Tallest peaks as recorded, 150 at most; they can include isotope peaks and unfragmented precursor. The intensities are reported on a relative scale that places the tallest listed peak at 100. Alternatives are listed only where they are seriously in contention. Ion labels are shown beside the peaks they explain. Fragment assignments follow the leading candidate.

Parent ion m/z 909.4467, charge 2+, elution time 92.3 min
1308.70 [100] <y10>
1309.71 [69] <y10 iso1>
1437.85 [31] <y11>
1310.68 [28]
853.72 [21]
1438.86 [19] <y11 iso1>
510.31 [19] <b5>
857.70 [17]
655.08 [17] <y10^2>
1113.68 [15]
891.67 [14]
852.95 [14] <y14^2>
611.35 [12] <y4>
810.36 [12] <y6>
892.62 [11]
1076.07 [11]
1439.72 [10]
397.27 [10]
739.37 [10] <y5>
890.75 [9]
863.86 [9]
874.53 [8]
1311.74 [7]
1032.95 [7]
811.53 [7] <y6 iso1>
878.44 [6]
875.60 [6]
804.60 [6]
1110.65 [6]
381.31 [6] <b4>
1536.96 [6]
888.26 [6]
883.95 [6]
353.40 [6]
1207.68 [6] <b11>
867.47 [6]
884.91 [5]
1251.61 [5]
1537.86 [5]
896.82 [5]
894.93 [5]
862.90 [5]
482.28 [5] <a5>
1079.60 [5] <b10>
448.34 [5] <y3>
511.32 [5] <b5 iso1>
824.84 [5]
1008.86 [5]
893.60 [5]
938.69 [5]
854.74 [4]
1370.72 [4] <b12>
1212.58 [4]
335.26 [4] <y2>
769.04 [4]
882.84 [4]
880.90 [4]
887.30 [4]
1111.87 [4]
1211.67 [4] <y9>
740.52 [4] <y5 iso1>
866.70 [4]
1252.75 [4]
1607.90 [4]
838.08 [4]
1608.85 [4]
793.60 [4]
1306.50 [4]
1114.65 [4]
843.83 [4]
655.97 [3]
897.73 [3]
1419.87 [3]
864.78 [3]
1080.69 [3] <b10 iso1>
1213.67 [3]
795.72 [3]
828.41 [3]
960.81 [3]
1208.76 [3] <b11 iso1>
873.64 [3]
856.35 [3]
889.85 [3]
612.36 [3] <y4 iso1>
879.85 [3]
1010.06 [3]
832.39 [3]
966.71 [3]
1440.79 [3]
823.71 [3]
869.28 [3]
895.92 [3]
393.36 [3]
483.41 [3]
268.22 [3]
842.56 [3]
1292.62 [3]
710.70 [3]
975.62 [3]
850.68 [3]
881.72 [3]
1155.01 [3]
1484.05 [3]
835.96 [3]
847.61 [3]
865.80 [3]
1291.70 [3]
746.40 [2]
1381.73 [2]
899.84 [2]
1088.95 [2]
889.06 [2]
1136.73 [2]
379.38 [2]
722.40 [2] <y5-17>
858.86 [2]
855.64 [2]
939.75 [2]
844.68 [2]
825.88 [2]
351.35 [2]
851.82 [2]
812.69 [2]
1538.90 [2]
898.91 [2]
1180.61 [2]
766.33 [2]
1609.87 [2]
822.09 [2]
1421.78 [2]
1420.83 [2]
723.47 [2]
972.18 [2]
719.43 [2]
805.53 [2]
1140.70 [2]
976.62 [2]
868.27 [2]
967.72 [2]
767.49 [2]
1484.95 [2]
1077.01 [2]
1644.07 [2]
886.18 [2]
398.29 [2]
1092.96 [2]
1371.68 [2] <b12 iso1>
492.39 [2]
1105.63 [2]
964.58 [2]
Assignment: LPAVEPTD[Carbamidomethyl]QAQYLC[Carbamidomethyl]R [90%]
Molecular formula: C78H124N22O26S
Calculated monoisotopic mass: 1816.8778 Da
Error: +0.6 ppm
From protein: Basement membrane-specific heparan sulfate proteoglycan core protein (HSPG2, P98160)
Residues: 1920-1934

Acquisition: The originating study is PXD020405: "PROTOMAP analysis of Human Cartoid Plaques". Sample organism: Homo sapiens. Recorded for this sample: material: carotid atherosclerotic plaque tissue; clinical group: carotid atherosclerosis; method: SDS-PAGE in-gel tryptic digest, label-free LC-MS/MS; fraction: gel band 1. Enzyme used for proteolysis: trypsin. Fragmentation: CID. Low-resolution MS/MS; allow 0.5 m/z on fragment masses.